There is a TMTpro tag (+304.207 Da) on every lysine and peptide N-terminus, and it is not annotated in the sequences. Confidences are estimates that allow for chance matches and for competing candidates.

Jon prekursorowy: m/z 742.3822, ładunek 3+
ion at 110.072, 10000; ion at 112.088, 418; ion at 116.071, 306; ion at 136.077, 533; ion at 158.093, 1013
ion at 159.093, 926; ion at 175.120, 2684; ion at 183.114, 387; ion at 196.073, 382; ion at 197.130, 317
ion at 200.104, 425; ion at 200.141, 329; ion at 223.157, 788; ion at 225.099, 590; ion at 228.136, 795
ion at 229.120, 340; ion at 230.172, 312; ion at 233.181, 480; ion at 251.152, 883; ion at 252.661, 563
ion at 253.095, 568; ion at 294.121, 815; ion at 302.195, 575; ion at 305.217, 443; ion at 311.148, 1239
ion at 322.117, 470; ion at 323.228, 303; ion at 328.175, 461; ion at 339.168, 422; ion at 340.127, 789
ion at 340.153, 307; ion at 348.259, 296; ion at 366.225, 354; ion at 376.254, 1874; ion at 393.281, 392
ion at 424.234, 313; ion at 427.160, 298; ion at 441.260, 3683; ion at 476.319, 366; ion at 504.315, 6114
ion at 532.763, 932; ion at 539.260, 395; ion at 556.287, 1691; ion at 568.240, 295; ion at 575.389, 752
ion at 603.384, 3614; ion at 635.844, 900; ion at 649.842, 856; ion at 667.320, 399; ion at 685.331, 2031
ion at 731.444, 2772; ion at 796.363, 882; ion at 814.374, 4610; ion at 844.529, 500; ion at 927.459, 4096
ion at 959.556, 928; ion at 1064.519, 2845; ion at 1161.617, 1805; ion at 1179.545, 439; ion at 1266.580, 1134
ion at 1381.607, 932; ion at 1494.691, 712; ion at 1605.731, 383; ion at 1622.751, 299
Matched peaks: y_1 +R = 175.12; y_2 +H(ox) = 328.18; y_3 +I = 441.26; y_4 +D = 556.29; y_5 +E = 685.33; y_6 +E = 814.37; y_7 +L = 927.46; y_8 +H = 1064.52; y_8++ = 532.76; y_9 +D = 1179.55; y_10 +S = 1266.58; y_11 +D = 1381.61; y_12 +L = 1494.69; y_13 +Q = 1622.75; b_1 +A = 376.25; b_2 +Q = 504.32; b_3 +V = 603.38; b_4 +Q = 731.44; b_5 +L = 844.53; b_6 +D = 959.56; b_8 +SD = 1161.62; b_9++ +H = 649.84; y_1-NH3 = 158.09; y_2-NH3 = 311.15; y_3-NH3 = 424.23; y_4-NH3 = 539.26; y_5-H2O = 667.32; y_6-H2O = 796.36; y_13-NH3 = 1605.73; a_1 = 348.26; a_2 = 476.32; a_3 = 575.39; QV-CO internal = 200.14; HL-CO internal = 223.16; DH-CO internal = 225.10; QV internal = 228.14; LD internal = 229.12; HL internal = 251.15; DH internal = 253.10; SDH-H2O internal = 322.12; SDH internal = 340.13; immonium H = 110.07; immonium R-NH3 = 112.09; cleaved tag = 305.22
Rank 1: AQVQLDSDHLEEDIH(ox)R
Est. probability: 0.90
Close rivals: n/a
Monoisotopic mass: 2224.1045 Da | Intensity explained: 88% | Bond coverage: 15 of 15 | Stretches of unproven order: none

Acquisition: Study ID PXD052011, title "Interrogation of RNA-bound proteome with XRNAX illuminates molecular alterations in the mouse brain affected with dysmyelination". Sampled organism(s): Mus musculus. Recorded for this sample: material: whole brain. Proteins were cut into peptides with trypsin. Peptides were fragmented with HCD and the spectra were recorded on Q Exactive HF-X.